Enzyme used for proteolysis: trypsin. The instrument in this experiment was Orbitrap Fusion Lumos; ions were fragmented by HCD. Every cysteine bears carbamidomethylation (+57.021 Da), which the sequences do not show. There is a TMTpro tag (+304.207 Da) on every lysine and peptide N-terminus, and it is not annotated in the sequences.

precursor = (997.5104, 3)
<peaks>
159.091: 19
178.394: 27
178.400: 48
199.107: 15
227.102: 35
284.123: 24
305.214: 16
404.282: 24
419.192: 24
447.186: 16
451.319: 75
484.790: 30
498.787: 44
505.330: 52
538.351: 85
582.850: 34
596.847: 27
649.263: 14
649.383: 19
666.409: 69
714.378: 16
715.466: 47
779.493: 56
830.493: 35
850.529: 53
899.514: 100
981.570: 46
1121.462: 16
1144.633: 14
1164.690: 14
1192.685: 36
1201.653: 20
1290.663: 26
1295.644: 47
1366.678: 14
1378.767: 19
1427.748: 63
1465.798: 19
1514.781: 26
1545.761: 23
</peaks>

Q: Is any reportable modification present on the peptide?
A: Yes, report phosphorylation on S6.

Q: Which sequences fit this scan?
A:
  VTPIDS(ph)PPVWSPEGYMALQSK: 99%

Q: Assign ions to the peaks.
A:
ion	m/z
imm W	159.091
int. TP	199.107
int. PE	227.102
int. PEG	284.123
cleaved tag	305.214
b1	404.282
int. PEGY	447.186
y1	451.319
b2	505.330
y2	538.351
int. PEGYMA	649.263
y3-17	649.383
y3	666.409
y10^2+	714.378
b4	715.466
y4	779.493
b5	830.493
y5	850.529
b6-98	899.514
y6	981.570
y7	1144.633
b9-98	1192.685
y8	1201.653
b9	1290.663
b10-98	1378.767
y10	1427.748
b11-98	1465.798
y11	1514.781
b11-18	1545.761

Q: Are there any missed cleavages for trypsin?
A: The peptide contains none.

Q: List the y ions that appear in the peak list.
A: y1, y2, y3, y4, y5, y6, y7, y8, y10 and y11.

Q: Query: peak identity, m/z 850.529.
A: m/z 850.529 represents y5, namely the last 5 residues (ALQSK), charge 1+.